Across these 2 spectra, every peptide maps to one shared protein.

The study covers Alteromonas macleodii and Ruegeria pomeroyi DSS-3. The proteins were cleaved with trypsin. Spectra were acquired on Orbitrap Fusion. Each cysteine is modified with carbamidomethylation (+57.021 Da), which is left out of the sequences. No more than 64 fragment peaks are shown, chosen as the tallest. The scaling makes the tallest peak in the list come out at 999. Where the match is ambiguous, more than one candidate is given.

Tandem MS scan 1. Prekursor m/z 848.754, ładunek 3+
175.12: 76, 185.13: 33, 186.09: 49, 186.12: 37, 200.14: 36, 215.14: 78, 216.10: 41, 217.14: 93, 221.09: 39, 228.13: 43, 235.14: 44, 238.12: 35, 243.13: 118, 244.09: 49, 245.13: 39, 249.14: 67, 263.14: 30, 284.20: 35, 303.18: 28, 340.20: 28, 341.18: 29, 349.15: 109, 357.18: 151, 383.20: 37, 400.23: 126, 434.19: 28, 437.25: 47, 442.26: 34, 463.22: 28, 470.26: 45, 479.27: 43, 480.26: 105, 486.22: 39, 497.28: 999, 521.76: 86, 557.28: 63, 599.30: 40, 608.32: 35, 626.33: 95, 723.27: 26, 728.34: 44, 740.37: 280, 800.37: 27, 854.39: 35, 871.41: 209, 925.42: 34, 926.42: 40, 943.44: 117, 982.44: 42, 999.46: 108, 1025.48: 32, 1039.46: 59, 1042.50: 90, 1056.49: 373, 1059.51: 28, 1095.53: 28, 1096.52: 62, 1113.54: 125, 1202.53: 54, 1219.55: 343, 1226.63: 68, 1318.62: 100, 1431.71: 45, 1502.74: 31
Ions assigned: y1 +R 175.12 | y3 +GA 303.18 | y4 +P 400.23 | y5 +P 497.28 | y5++ 249.14 | y6 +E 626.33 | y7 +N 740.37 | y8 +M 871.41 | y9 +Q 999.46 | y10 +G 1056.49 | y11 +Y 1219.55 | y12 +V 1318.62 | y13 +L 1431.71 | y14 +A 1502.74 | b2 +LE 243.13 | b3 +N 357.18 | b4 +L 470.26 | b5 +E 599.30 | b6 +E 728.34 | b8 +SQ 943.44 | b9 +V 1042.50 | b10 +A 1113.54 | b11 +L 1226.63 | y4-NH3 383.20 | y5-NH3 480.26 | y6-H2O 608.32 | y8-NH3 854.39 | y9-NH3 982.44 | y10-NH3 1039.46 | y11-NH3 1202.53 | b8-H2O 925.42 | b8-NH3 926.42 | b9-NH3 1025.48 | b10-H2O 1095.53 | b10-NH3 1096.52 | a2 215.14 | a4 442.26 | int AL 185.13 | int GQ 186.09 | int NL-CO 200.14 | int SQ 216.10 | int YG 221.09 | int NL 228.13 | int VY-CO 235.14 | int EN 244.09 | int VY 263.14 | int VAL 284.20 | int YGQ 349.15 | int ENLE 486.22
Hits: {"LENLEESQVALVYGQMNEPPGAR": "99%"}

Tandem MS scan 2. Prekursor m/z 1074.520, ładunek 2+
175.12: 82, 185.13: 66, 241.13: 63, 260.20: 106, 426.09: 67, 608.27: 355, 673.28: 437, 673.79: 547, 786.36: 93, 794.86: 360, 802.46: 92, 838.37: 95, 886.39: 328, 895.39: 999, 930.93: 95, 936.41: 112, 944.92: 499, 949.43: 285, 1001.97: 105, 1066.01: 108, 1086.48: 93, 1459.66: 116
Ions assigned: y2 +IK 260.20 | y7 802.46 | b6 673.28 | b7 +L 786.36 | b8 +Y 949.43 | b9 +H 1086.48 | b10++ +E 608.27 | b11++ +M 673.79 | b12 +I 1459.66 | b13++ +E 794.86 | b14++ +S 838.37 | b15++ +N 895.39 | b16++ +V 944.92 | b2-NH3 241.13 | b15-H2O++ 886.39 | b16-NH3++ 936.41 | p-NH3++ 1066.01
Hits: {"TREGNDLYHEMIESNVIK": "99%"}

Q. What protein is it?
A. ATP synthase subunit beta (atpD, Q5LNP1, Ruegeria pomeroyi).

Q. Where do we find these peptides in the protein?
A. TREGNDLYHEMIESNVIK (185-202), LENLEESQVALVYGQMNEPPGAR (203-225).

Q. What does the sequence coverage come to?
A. 41 of 474 residues (9%).